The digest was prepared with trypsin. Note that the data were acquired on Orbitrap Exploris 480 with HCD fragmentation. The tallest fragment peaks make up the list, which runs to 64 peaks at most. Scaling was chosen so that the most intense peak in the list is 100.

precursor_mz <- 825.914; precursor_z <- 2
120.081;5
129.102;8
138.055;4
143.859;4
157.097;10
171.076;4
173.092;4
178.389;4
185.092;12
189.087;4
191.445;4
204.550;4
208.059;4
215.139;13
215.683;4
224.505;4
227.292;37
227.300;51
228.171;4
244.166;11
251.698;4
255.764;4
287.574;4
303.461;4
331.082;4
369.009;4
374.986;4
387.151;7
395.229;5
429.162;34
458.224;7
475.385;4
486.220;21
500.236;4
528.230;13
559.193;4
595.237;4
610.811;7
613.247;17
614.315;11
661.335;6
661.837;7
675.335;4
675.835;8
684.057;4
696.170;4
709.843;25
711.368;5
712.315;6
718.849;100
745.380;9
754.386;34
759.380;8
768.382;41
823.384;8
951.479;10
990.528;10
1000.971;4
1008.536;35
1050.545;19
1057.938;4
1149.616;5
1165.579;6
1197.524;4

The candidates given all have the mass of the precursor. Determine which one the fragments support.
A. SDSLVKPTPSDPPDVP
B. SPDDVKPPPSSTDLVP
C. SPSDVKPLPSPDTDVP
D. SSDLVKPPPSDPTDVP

C, peptide SPSDVKPLPSPDTDVP. Totals of matched b and y ions: 5 for A, 4 for B, 11 for C and 6 for D.

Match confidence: 99%
What each peak is: 718.849 = b14++, 768.382 = b15++, 1008.536 = b10, 429.162 = int. PDTD, 709.843 = b14-H2O++, 486.220 = b5, 613.247 = int. PSPDTD, 528.230 = y5-H2O, 215.139 = y2, 185.092 = b2, 614.315 = b6, 157.097 = a2, 990.528 = b10-H2O, 759.380 = b15-H2O++, 661.837 = b13++ M+1, 458.224 = a5, 387.151 = b4, 610.811 = b12++, 712.315 = y7-H2O, 661.335 = b13++, 395.229 = int. PLPS, 711.368 = b7, 228.171 = int. VK